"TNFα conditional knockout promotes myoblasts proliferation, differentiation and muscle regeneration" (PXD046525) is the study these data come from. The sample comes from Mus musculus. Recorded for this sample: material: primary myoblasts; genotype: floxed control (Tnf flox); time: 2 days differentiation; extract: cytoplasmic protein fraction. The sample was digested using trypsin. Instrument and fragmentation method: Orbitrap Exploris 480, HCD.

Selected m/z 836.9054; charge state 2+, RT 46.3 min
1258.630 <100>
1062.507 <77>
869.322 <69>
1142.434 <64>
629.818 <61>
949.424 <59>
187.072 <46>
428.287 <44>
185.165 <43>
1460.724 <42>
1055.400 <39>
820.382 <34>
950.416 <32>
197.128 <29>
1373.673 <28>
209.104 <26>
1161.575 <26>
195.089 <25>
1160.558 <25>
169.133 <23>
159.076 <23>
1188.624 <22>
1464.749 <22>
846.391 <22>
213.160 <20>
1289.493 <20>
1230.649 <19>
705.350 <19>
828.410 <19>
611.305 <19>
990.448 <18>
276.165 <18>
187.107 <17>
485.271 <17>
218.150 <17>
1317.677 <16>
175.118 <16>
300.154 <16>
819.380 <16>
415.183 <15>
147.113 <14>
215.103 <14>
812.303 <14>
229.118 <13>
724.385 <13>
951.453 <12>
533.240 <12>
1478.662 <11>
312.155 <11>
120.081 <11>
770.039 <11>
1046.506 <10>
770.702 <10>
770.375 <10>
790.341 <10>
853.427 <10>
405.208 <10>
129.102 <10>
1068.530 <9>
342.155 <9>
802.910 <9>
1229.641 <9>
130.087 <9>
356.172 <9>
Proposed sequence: GELDPVLEDNSVETR
Probability correct: 99%
Mods: none | Monoisotopic mass: 1671.7952 Da | Error: +0.7 ppm | Intensity explained: 39% | Backbone bonds with an ion: 11 of 14 | Protein: Latent-transforming growth factor beta-binding protein 2 (Ltbp2, O08999) | Residues: 481-495 | Species: Mus musculus | Precursor neutral mass: 1671.796 Da | Order not fixed by the main ion series: G1-E2, N10-V12
Interpreted peaks:
175.118 y1
276.165 y2
405.208 y3
705.350 y6
820.382 y7
949.424 y8
1062.507 y9
1161.575 y10
1258.630 y11
629.818 y11^2+
1373.673 y12
187.072 b2
300.154 b3
415.183 b4
611.305 b6
724.385 b7
853.427 b8
159.076 a2
312.155 int(DPV)